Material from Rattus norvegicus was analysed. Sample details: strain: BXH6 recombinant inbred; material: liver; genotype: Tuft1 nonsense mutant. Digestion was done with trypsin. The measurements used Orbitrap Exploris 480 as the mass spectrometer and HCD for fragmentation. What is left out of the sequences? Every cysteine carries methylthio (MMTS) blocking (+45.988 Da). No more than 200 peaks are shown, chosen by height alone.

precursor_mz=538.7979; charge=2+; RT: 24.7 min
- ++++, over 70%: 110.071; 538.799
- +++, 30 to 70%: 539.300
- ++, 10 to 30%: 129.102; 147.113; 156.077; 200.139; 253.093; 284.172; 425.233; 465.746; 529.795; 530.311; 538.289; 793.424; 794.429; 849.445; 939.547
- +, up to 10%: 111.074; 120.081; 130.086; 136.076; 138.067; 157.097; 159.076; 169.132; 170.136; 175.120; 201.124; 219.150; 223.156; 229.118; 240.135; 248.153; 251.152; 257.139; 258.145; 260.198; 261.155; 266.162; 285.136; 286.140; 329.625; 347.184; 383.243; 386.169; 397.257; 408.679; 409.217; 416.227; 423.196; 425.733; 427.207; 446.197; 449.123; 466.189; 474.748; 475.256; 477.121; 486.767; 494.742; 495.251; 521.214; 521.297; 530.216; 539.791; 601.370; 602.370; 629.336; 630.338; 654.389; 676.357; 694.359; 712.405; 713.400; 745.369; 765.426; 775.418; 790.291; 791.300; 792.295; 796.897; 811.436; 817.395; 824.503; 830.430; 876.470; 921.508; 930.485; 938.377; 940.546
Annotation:
m/z 147.113: y1 +K
m/z 284.172: y2 +H
m/z 383.243: y3 +V
m/z 654.389: y6 +TVA
m/z 824.503: y8 +GI
m/z 939.547: y9 +D
m/z 253.093: b2 +HD
m/z 423.196: b4 +GI
m/z 694.359: b7 +TVA
m/z 793.424: b8 +V
m/z 930.485: b9 +H
m/z 465.746: b9^2
m/z 129.102: y1-H2O
m/z 130.086: y1-NH3
m/z 266.162: y2-H2O
m/z 921.508: y9-H2O
m/z 676.357: b7-H2O
m/z 775.418: b8-H2O
m/z 765.426: a8
m/z 529.795: parent-H2O^2
m/z 538.799: parent^2
m/z 201.124: int TV
m/z 286.140: int DGI
m/z 110.071: imm(H)
m/z 111.074: imm(H) M+1
m/z 539.300: parent^2 M+1
m/z 794.429: b8 M+1
m/z 940.546: y9 M+1
Rank 1: HDGITVAVHK - 98%
Bonds covered: 6 of 9 | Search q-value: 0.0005 | Order not shown by the fragments: G3-I4, T5-A7